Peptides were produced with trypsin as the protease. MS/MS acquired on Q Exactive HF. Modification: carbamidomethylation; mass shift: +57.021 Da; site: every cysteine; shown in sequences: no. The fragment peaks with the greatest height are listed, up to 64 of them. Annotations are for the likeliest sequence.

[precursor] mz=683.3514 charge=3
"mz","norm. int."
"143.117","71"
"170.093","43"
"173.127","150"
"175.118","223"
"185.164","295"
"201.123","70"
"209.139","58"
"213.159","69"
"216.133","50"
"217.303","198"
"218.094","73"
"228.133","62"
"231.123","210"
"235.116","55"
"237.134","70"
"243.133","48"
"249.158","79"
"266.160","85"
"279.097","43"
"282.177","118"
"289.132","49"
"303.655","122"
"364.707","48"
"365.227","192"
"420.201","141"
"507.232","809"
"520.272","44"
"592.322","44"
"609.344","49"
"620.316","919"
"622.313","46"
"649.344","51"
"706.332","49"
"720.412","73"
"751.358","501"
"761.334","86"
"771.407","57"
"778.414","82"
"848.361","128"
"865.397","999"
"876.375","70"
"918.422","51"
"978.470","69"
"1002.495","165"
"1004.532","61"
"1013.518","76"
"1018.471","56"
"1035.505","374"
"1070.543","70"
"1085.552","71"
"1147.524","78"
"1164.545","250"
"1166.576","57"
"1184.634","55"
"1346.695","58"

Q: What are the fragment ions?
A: 175.118 = y1 +R, 420.201 = y3 +NM, 507.232 = y4 +S, 620.316 = y5 +L, 751.358 = y6 +M, 865.397 = y7 +N, 978.470 = y8 +L, 1035.505 = y9 +G, 1164.545 = y10 +E, 266.160 = b2 +KH, 365.227 = b3 +V, 771.407 = b6 +KDY, 1070.543 = b9 +IEG, 592.322 = b10^2 +L, 649.344 = b11^2 +N, 289.132 = y2-17, 848.361 = y7-17, 1018.471 = y9-17, 1147.524 = y10-17, 173.127 = int. LS-28, 201.123 = int. LS, 209.139 = int. HV-28, 228.133 = int. LN, 237.134 = int. HV, 243.133 = int. IE, 279.097 = int. DY, 520.272 = int. KDYI

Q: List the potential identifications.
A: KHVKDYIEGLNMLSNMR
Posterior probability: 99%
Close rivals: none in contention

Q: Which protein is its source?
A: alanine transaminase (yfbQ, Q8DSG1), residues 260 to 276.

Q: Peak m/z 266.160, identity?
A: m/z 266.160 is b2: the first 2 residues (KH), charge 1+.